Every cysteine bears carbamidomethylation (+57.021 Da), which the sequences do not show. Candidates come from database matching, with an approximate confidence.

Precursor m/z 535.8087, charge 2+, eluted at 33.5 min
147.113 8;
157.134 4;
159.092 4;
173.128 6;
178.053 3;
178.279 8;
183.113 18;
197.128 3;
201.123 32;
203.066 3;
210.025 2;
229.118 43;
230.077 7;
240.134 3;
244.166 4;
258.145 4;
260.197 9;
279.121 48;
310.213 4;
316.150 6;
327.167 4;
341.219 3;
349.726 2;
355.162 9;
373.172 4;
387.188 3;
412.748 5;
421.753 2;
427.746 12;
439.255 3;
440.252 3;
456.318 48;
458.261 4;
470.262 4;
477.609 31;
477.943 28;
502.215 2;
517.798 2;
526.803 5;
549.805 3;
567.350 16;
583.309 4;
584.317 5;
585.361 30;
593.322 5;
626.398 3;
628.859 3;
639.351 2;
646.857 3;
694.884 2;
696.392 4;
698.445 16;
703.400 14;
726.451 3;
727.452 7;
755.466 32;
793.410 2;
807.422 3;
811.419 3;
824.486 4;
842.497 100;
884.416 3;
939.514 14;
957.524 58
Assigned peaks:
mz,ion
147.113,y1
197.128,internal PV
201.123,a2
203.066,internal DS
229.118,b2
240.134,internal SGI-18
258.145,internal SGI
260.197,y2
310.213,internal PVL
316.150,b3
349.726,y6(2+)
355.162,b4-18
373.172,b4
387.188,internal SGIE
412.748,y8-18(2+)
421.753,y8(2+)
439.255,internal IEPV
456.318,y4
470.262,y9-18(2+)
526.803,p-18(2+)
567.350,y5-18
585.361,y5
698.445,y6
755.466,y7
793.410,b8-18
811.419,b8
824.486,y8-18
842.497,y8
939.514,y9-18
957.524,y9
Putative peptide: LDSGIEPVLK
Chance of being right: 0.99
Modified residues: none
Calculated monoisotopic mass: 1069.6019 Da
Mass error: +0.9 ppm
Matched intensity: 65%
Backbone bonds with an ion: 8 of 9
Source protein: Breast cancer type 2 susceptibility protein (BRCA2, P51587)
Location: 1768-1777
Measured neutral mass: 1069.603 Da

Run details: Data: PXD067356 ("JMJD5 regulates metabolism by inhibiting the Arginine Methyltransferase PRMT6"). The study covers Homo sapiens and Mus musculus. Recorded for this sample: genotype: JMJD5 wild type. Proteins were cut into peptides with trypsin. MS/MS on Orbitrap Fusion Lumos, fragmentation by HCD.